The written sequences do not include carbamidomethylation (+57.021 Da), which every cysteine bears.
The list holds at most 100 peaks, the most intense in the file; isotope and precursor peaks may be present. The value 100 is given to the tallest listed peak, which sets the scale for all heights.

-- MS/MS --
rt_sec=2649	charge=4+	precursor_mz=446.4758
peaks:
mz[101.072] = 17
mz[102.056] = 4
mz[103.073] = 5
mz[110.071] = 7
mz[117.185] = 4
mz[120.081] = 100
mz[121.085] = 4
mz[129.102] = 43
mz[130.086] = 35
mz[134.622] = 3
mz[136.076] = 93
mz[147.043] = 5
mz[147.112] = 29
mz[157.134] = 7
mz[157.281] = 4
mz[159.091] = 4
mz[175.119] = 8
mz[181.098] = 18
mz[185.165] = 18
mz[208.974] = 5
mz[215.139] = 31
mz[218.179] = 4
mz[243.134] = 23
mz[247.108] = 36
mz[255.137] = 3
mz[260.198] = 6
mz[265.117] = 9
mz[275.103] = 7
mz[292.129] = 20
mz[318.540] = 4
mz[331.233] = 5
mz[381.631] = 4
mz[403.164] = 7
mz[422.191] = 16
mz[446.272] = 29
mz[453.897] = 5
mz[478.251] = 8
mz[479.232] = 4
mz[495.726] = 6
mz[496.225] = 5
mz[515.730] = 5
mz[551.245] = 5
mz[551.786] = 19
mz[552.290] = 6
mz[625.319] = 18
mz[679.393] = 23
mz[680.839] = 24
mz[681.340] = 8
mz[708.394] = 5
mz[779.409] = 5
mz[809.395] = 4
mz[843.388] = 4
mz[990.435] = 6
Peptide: IEYQFFEDRHSAIK 99%
Modifications: none; Elemental formula: C82H119N21O24; Calculated mass: 1781.8737 Da; Explained intensity: 65%
Labelled peaks: 147.112 [y1], 260.198 [y2], 331.233 [y3], 478.251 [y8^2+], 551.786 [y9^2+], 625.319 [y10^2+], 243.134 [b2], 129.102 [y1-18], 130.086 [y1-17], 680.839 [y11-17^2+], 215.139 [a2], 292.129 [int. YQ], 496.225 [int. DRHS], 101.072 [imm Q], 102.056 [imm E], 110.071 [imm H], 120.081 [imm F], 136.076 [imm Y], 121.085 [imm F 13C], 552.290 [y9^2+ 13C], 681.340 [y11-17^2+ 13C]

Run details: The sample originates from Homo sapiens. Sample conditions: run type: fraction series; material: kidney cortex biopsy, pooled; fraction: gel slice 05. The peptides result from digestion with trypsin. What were the spectra measured on? Q Exactive HF.